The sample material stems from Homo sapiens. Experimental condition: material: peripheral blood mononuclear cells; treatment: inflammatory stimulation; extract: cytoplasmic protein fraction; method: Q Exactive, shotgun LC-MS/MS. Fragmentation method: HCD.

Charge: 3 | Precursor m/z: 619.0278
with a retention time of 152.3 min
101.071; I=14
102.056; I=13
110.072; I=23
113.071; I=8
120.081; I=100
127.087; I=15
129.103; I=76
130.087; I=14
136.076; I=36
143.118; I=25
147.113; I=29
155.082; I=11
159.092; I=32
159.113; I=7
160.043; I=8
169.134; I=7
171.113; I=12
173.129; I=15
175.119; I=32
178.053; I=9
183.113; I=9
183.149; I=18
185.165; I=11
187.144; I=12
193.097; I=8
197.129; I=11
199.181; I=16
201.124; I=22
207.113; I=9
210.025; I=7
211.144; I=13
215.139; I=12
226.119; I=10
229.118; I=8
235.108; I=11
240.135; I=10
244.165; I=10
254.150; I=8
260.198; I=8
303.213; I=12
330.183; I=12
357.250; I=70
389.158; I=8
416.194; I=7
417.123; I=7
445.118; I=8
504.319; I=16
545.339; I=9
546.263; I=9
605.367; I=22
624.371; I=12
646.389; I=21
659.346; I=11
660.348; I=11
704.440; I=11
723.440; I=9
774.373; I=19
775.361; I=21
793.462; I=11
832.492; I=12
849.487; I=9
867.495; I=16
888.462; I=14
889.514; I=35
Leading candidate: GPVKELVGSVGGAVTFPLK, almost certain, 99%
PTMs: none
Molecular formula: C86H143N21O24
Calculated mass: 1854.0615 Da
Error: +0.0 ppm
Share of listed intensity explained: 45%
Bond coverage: 13 of 18
Protein's organism: Homo sapiens
Labelled peaks:
  147.113 y1
  260.198 y2
  357.250 y3
  504.319 y4
  605.367 y5
  704.440 y6
  832.492 y8
  889.514 y9
  155.082 b2
  254.150 b3
  624.371 b6
  723.440 b7
  867.495 b9
  129.103 y1-18
  130.087 y1-17
  183.113 b4-17(2+)
  849.487 b9-18
  127.087 a2
  102.056 imm. E
  120.081 imm. F